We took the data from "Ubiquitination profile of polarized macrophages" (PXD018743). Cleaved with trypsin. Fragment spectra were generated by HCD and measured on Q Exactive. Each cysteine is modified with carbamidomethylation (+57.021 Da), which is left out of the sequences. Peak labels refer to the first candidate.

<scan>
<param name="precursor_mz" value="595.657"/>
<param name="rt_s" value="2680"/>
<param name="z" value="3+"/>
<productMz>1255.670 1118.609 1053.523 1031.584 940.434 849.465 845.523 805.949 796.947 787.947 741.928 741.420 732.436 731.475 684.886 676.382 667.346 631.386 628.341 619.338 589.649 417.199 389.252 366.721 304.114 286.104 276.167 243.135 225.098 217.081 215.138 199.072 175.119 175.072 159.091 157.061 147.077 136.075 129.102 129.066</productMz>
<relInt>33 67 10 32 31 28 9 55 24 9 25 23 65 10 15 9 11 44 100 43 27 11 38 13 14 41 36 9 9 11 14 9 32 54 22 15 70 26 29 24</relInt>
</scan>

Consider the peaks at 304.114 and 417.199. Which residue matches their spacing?
The two peaks differ by 113.085; this matches leucine or isoleucine (L/I), residue mass 113.084.

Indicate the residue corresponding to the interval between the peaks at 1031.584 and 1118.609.
A difference of 87.025 is observed; it matches serine (S), residue mass 87.032.

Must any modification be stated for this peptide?
Yep: a diglycine remnant of ubiquitin on K12.

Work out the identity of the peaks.
a2 (147.077) | b2-H2O (157.061) | b2 (175.072) | y1 (175.119) | internal-SE-H2O (199.072) | internal-LT (215.138) | internal-SE (217.081) | internal-HS (225.098) | internal-EL (243.135) | y2 (276.167) | b3-H2O (286.104) | b3 (304.114) | y5^2 (366.721) | y3 (389.252) | b4 (417.199) | precursor-H2O^3 (589.649) | y10-H2O^2 (619.338) | y10^2 (628.341) | y4 (631.386) | b6 (667.346) | y11-NH3^2 (676.382) | y11^2 (684.886) | y5 (732.436) | y12^2 (741.420) | y12^2 iso1 (741.928) | y13-H2O^2 (796.947) | y13^2 (805.949) | y6 (845.523) | y14^2 (849.465) | b9 (940.434) | y8 (1031.584) | b10 (1053.523) | y9 (1118.609) | y10 (1255.670)

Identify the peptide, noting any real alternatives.
1. SSELIHSGELTK[GG]ITR, 99%